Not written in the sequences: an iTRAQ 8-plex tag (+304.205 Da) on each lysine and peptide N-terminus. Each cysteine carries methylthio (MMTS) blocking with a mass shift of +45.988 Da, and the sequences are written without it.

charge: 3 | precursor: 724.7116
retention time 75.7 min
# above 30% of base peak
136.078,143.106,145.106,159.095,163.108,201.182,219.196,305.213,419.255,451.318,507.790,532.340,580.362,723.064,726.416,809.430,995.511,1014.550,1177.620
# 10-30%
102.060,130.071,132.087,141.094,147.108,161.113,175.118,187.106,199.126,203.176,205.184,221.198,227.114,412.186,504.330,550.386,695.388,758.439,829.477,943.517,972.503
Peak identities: no assignments
Candidate peptides: unknown

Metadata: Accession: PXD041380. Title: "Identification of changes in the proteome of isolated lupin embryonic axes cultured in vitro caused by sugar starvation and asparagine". The study covers Lupinus albus and Lupinus mutabilis. Sample details: material: embryonic axes; time: 96 h in vitro culture; medium: Heller medium. The protease used was trypsin. MS/MS acquired on Q Exactive.